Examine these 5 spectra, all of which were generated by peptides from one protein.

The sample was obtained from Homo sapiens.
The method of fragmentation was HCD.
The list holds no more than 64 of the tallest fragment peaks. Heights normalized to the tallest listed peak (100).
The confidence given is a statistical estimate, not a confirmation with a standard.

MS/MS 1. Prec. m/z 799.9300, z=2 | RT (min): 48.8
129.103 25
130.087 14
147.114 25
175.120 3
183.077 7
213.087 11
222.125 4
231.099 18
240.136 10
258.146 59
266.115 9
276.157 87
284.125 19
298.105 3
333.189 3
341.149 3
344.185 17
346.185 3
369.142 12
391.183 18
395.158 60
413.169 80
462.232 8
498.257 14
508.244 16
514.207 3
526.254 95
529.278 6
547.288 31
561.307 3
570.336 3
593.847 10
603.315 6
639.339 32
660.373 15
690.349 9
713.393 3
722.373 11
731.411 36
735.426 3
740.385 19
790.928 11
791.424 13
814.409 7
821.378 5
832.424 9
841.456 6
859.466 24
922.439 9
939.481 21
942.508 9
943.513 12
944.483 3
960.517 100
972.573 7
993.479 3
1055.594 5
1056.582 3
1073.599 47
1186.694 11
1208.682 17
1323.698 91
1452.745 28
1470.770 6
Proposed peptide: (-17.03)-QATELITQALRDEK
Conf.: 0.99
Matched peaks:
129.103 25 y1-18
130.087 14 y1-17
147.114 25 y1
175.120 3 ?
183.077 7 b2
213.087 11 int. TE-18
222.125 4 ?
231.099 18 int. TE
240.136 10 ?
258.146 59 y2-18
266.115 9 b3-18
276.157 87 y2
284.125 19 b3
298.105 3 ?
333.189 3 ?
341.149 3 ?
344.185 17 int. TEL
346.185 3 ?
369.142 12 ?
391.183 18 y3
395.158 60 b4-18
413.169 80 b4
462.232 8 ?
498.257 14 a5
508.244 16 b5-18
514.207 3 ?
526.254 95 b5
529.278 6 y4-18
547.288 31 y4
561.307 3 ?
570.336 3 ?
593.847 10 y10(2+)
603.315 6 ?
639.339 32 b6
660.373 15 y5
690.349 9 ?
713.393 3 y6-18
722.373 11 b7-18
731.411 36 y6
735.426 3 ?
740.385 19 b7
790.928 11 precursor-18(2+)
791.424 13 precursor-18(2+) 13C
814.409 7 ?
821.378 5 ?
832.424 9 ?
841.456 6 y7-18
859.466 24 y7
922.439 9 ?
939.481 21 b9
942.508 9 y8-18
943.513 12 ?
944.483 3 ?
960.517 100 y8
972.573 7 ?
993.479 3 ?
1055.594 5 y9-18
1056.582 3 y9-17
1073.599 47 y9
1186.694 11 y10
1208.682 17 b11
1323.698 91 b12
1452.745 28 b13
1470.770 6 ?

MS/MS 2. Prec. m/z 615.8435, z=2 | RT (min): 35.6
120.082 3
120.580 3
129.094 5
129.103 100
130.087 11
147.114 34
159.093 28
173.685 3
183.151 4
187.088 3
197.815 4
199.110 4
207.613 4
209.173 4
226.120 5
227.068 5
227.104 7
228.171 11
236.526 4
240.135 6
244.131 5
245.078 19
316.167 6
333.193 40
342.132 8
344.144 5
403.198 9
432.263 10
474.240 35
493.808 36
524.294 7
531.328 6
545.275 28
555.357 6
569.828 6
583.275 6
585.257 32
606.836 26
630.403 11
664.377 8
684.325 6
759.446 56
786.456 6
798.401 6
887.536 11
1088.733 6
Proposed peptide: EDVKEVVVWK
Conf.: 0.99
Matched peaks:
120.082 3 ?
120.580 3 ?
129.094 5 ?
129.103 100 y1-18
130.087 11 y1-17
147.114 34 y1
159.093 28 Imm-W
173.685 3 ?
183.151 4 ?
187.088 3 ?
197.815 4 ?
199.110 4 ?
207.613 4 ?
209.173 4 ?
226.120 5 ?
227.068 5 b2-18
227.104 7 ?
228.171 11 int. VK
236.526 4 ?
240.135 6 ?
244.131 5 ?
245.078 19 b2
316.167 6 y2-17
333.193 40 y2
342.132 8 ?
344.144 5 b3
403.198 9 ?
432.263 10 y3
474.240 35 ?
493.808 36 y8(2+)
524.294 7 ?
531.328 6 y4
545.275 28 ?
555.357 6 ?
569.828 6 ?
583.275 6 b5-18
585.257 32 ?
606.836 26 precursor-18(2+)
630.403 11 y5
664.377 8 ?
684.325 6 ?
759.446 56 y6
786.456 6 ?
798.401 6 ?
887.536 11 y7
1088.733 6 ?

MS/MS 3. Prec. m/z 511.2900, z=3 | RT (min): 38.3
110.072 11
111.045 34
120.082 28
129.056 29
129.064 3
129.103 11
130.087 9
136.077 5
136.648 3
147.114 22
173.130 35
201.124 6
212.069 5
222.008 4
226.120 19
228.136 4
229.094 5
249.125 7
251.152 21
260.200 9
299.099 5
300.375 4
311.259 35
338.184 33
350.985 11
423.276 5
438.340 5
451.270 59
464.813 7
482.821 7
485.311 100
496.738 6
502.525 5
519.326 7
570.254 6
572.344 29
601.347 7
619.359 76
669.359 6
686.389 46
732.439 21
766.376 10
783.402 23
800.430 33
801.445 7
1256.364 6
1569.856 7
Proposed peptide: TVHIPALNNSPQLK
Conf.: 0.90
Matched peaks:
110.072 11 Imm-H
111.045 34 ?
120.082 28 ?
129.056 29 ?
129.064 3 ?
129.103 11 y1-18
130.087 9 y1-17
136.077 5 ?
136.648 3 ?
147.114 22 y1
173.130 35 a2
201.124 6 b2
212.069 5 ?
222.008 4 ?
226.120 19 int. PQ
228.136 4 int. LN
229.094 5 int. NN
249.125 7 ?
251.152 21 int. HI
260.200 9 y2
299.099 5 ?
300.375 4 ?
311.259 35 ?
338.184 33 b3
350.985 11 ?
423.276 5 a4
438.340 5 ?
451.270 59 b4
464.813 7 ?
482.821 7 ?
485.311 100 y4
496.738 6 ?
502.525 5 ?
519.326 7 ?
570.254 6 ?
572.344 29 y5
601.347 7 b6-18
619.359 76 b6
669.359 6 y6-17
686.389 46 y6
732.439 21 b7
766.376 10 ?
783.402 23 y7-17
800.430 33 y7
801.445 7 ?
1256.364 6 ?
1569.856 7 ?

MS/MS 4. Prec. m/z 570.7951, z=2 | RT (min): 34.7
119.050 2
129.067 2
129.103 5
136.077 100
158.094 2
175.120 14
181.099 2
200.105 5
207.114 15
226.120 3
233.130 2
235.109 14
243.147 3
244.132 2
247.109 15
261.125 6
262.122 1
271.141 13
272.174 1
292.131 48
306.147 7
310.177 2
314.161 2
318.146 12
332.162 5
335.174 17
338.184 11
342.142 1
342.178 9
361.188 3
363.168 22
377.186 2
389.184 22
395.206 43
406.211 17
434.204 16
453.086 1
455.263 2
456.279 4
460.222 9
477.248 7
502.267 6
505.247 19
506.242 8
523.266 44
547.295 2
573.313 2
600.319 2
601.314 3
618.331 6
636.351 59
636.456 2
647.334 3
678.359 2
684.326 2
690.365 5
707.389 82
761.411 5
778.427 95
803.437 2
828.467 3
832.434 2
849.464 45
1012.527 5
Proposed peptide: GAYAAALQGYR
Conf.: 0.99
Matched peaks:
119.050 2 ?
129.067 2 b2
129.103 5 ?
136.077 100 Imm-Y
158.094 2 y1-17
175.120 14 y1
181.099 2 ?
200.105 5 ?
207.114 15 int. AY-28
226.120 3 ?
233.130 2 ?
235.109 14 int. AY
243.147 3 ?
244.132 2 ?
247.109 15 ?
261.125 6 ?
262.122 1 ?
271.141 13 ?
272.174 1 ?
292.131 48 b3
306.147 7 int. AYA
310.177 2 ?
314.161 2 ?
318.146 12 ?
332.162 5 ?
335.174 17 a4
338.184 11 y2
342.142 1 ?
342.178 9 ?
361.188 3 ?
363.168 22 b4
377.186 2 int. AYAA
389.184 22 ?
395.206 43 y3
406.211 17 a5
434.204 16 b5
453.086 1 ?
455.263 2 ?
456.279 4 ?
460.222 9 ?
477.248 7 a6
502.267 6 ?
505.247 19 b6
506.242 8 y4-17
523.266 44 y4
547.295 2 ?
573.313 2 ?
600.319 2 b7-18
601.314 3 ?
618.331 6 b7
636.351 59 y5
636.456 2 ?
647.334 3 ?
678.359 2 ?
684.326 2 ?
690.365 5 y6-17
707.389 82 y6
761.411 5 ?
778.427 95 y7
803.437 2 ?
828.467 3 ?
832.434 2 y8-17
849.464 45 y8
1012.527 5 y9

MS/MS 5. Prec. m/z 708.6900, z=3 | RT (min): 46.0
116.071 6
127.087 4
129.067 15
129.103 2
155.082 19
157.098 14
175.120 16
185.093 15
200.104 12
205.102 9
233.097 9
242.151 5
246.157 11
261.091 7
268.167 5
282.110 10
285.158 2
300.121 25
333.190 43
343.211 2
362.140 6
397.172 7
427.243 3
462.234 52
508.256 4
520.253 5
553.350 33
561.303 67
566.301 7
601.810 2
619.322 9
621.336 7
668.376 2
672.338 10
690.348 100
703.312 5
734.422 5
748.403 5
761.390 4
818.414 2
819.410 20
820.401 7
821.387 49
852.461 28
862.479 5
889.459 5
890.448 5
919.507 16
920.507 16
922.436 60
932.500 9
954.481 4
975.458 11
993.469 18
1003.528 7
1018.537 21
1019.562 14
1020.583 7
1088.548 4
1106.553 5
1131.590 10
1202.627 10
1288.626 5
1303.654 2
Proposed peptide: GAAPSPTHVAELATMEVESAR
Conf.: 0.99
Matched peaks:
116.071 6 ?
127.087 4 ?
129.067 15 b2
129.103 2 ?
155.082 19 ?
157.098 14 int. PS-28
175.120 16 y1
185.093 15 int. PS
200.104 12 b3
205.102 9 int. TM-28
233.097 9 int. TM
242.151 5 ?
246.157 11 y2
261.091 7 int. ME
268.167 5 ?
282.110 10 ?
285.158 2 ?
300.121 25 ?
333.190 43 y3
343.211 2 ?
362.140 6 int. TME
397.172 7 ?
427.243 3 ?
462.234 52 y4
508.256 4 ?
520.253 5 int. PSPTH
553.350 33 ?
561.303 67 y5
566.301 7 b12(2+)
601.810 2 b13(2+)
619.322 9 int. PSPTHV
621.336 7 ?
668.376 2 ?
672.338 10 y6-18
690.348 100 y6
703.312 5 ?
734.422 5 ?
748.403 5 ?
761.390 4 ?
818.414 2 b9
819.410 20 ?
820.401 7 ?
821.387 49 y7
852.461 28 ?
862.479 5 ?
889.459 5 b10
890.448 5 ?
919.507 16 ?
920.507 16 ?
922.436 60 y8
932.500 9 ?
954.481 4 ?
975.458 11 ?
993.469 18 y9
1003.528 7 ?
1018.537 21 ?
1019.562 14 ?
1020.583 7 ?
1088.548 4 y10-18
1106.553 5 y10
1131.590 10 b12
1202.627 10 b13
1288.626 5 y12-18
1303.654 2 ?

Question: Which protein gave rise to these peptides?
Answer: Sorting nexin-15 (SNX15, Q9NRS6).

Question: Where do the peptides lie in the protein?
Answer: EDVKEVVVWK (41-50), TVHIPALNNSPQLK (107-120), GAAPSPTHVAELATMEVESAR (223-243), QATELITQALRDEK (271-284), GAYAAALQGYR (286-296).

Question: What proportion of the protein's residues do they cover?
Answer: A total of 70 of 342 residues (20%).